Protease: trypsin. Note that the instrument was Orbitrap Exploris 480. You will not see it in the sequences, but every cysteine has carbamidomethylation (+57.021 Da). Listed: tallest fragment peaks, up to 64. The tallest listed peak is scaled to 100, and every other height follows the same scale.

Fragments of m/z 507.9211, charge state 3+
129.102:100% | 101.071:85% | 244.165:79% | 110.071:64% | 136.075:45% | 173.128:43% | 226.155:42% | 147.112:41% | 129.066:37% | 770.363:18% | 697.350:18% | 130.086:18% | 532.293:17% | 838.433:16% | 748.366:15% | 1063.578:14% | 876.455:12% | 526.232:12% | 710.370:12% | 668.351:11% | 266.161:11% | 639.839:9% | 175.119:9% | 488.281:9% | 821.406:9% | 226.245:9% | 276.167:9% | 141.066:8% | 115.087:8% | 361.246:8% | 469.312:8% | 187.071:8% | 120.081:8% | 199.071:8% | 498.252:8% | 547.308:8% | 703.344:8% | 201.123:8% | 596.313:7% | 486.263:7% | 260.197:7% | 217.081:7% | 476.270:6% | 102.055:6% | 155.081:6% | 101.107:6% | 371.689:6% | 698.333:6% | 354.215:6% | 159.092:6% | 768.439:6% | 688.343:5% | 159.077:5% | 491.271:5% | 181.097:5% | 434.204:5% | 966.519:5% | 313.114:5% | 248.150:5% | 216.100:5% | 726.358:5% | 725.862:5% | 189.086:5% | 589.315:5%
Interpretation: GADTNPKQYADTIK, 99%
Elemental formula: C65H104N18O24
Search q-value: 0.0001
Observed mass: 1520.741 Da
Order not shown by the fragments: G1-A2
Assignments:
- 147.112: y1
- 260.197: y2
- 361.246: y3
- 476.270: y4
- 547.308: y5
- 710.370: y6
- 838.433: y7
- 966.519: y8
- 1063.578: y9
- 532.293: y9²⁺
- 589.315: y10²⁺
- 639.839: y11²⁺
- 697.350: y12²⁺
- 129.066: b2
- 129.102: y1-H2O
- 130.086: y1-NH3
- 821.406: y7-NH3
- 688.343: y12-H2O²⁺
- 101.071: a2
- 216.100: a3
- 354.215: internal-PKQ
- 703.344: internal-PKQYAD
- 101.107: Imm-K
- 136.075: Imm-Y